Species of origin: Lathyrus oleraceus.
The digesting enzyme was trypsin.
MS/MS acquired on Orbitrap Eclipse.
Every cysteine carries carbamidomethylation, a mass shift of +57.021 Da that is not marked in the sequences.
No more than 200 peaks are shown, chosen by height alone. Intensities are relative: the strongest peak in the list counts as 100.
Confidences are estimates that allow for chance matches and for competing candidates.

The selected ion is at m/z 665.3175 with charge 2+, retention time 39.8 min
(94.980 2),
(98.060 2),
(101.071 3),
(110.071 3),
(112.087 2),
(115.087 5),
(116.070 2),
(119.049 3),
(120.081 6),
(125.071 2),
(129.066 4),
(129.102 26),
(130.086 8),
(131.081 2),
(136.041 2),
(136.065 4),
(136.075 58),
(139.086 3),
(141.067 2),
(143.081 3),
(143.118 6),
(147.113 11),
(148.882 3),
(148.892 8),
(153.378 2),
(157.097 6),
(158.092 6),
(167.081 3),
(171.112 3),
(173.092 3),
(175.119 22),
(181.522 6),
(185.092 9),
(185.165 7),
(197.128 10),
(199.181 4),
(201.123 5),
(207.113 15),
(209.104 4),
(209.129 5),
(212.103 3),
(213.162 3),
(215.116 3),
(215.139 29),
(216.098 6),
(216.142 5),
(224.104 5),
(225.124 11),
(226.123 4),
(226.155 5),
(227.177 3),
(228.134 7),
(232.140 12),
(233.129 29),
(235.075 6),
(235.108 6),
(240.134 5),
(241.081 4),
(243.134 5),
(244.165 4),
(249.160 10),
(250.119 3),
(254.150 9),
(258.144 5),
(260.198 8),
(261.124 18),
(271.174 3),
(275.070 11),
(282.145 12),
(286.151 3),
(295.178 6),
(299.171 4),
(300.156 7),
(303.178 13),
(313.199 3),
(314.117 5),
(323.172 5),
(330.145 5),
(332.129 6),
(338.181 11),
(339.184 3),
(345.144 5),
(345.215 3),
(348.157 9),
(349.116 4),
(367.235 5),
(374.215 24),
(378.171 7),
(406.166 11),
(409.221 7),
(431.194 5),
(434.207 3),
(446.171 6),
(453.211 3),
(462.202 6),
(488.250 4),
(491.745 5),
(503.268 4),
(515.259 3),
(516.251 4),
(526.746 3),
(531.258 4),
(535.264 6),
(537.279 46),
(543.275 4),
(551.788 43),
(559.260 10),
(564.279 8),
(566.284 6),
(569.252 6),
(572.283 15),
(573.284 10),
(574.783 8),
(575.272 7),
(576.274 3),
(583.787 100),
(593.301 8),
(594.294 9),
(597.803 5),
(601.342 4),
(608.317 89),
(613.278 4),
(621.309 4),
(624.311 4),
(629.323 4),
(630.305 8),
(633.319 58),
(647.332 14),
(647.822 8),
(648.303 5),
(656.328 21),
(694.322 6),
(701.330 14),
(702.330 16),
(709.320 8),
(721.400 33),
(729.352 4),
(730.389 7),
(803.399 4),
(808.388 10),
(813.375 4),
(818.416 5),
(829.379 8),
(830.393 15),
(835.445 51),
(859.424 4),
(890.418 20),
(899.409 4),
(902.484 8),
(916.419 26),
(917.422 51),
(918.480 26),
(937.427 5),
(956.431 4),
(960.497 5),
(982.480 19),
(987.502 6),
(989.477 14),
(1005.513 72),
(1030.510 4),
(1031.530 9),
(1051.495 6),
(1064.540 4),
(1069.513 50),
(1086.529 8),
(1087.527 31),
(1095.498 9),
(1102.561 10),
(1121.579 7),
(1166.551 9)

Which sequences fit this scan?
YPSM[+15.9949]NLAYAAGR (99%)

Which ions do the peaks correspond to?
| m/z | ion |
|---|---|
| 112.087 | R-NH3 immonium |
| 136.075 | Y immonium |
| 158.092 | y1-NH3 |
| 175.119 | y1 |
| 215.116 | y2-NH3 |
| 232.140 | y2 |
| 233.129 | a2 |
| 261.124 | b2 |
| 286.151 | y3-NH3 |
| 299.171 | int. NLA |
| 303.178 | y3 |
| 314.117 | int. PSM[+15.9949]-H2O |
| 330.145 | b3-H2O |
| 332.129 | int. PSM[+15.9949] |
| 348.157 | b3 |
| 349.116 | int. SM[+15.9949]N |
| 374.215 | y4 |
| 431.194 | b4-CH4SO |
| 446.171 | int. PSM[+15.9949]N |
| 462.202 | int. SM[+15.9949]NL |
| 491.745 | y9 2+ |
| 526.746 | y10-NH3 2+ |
| 535.264 | y10 2+ |
| 537.279 | y5 |
| 551.788 | y11-CH4SO 2+ |
| 574.783 | y11-H2O 2+ |
| 575.272 | y11-NH3 2+ |
| 583.787 | y11 2+ |
| 608.317 | y6 |
| 633.319 | parent-CH4SO 2+ |
| 721.400 | y7 |
| 818.416 | y8-NH3 |
| 835.445 | y8 |
| 918.480 | y9-CH4SO |
| 956.431 | b8 |
| 982.480 | y9 |
| 1005.513 | y10-CH4SO |
| 1051.495 | y10-H2O |
| 1069.513 | y10 |
| 1102.561 | y11-CH4SO |
| 1166.551 | y11 |